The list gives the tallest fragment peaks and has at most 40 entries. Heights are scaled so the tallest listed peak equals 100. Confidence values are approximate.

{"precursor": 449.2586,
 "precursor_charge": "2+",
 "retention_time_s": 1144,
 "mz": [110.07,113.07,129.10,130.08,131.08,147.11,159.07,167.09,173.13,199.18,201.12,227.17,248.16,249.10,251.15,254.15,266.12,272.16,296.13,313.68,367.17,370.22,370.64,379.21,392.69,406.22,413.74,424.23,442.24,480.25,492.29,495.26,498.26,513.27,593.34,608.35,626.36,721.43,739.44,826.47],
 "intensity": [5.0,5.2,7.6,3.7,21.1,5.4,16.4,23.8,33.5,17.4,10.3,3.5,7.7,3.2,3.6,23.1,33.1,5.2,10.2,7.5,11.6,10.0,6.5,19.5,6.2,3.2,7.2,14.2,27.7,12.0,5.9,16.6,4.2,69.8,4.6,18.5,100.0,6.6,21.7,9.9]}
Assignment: ASIIAH[Carbamidomethyl]TK, moderate, 75% / anything else, very low, 25%
Annotated peaks: 110.07 = immonium H; 129.10 = y1-18; 130.08 = y1-17; 131.08 = a2; 147.11 = y1; 159.07 = b2; 173.13 = int. SI-28; 199.18 = int. II-28; 201.12 = int. SI; 227.17 = int. II; 248.16 = y2; 254.15 = b3-18; 266.12 = int. AH[Carbamidomethyl]; 272.16 = b3; 296.13 = int. H[Carbamidomethyl]T; 313.68 = y5(2+); 367.17 = int. AH[Carbamidomethyl]T; 370.22 = y6(2+); 379.21 = int. IAH[Carbamidomethyl]; 413.74 = y7(2+); 424.23 = y3-18; 442.24 = y3; 480.25 = int. IAH[Carbamidomethyl]T; 492.29 = int. IIAH[Carbamidomethyl]; 495.26 = y4-18; 513.27 = y4; 608.35 = y5-18; 626.36 = y5; 721.43 = y6-18; 739.44 = y6; 826.47 = y7

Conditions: The analysed material came from Flavobacterium johnsoniae UW101. Experimental condition: strain: UW101; material: soluble fraction; extract: SDS-PAGE gel bands, trypsin digest. Cleavage enzyme: trypsin. Tandem mass spectra were obtained on Orbitrap Fusion Lumos.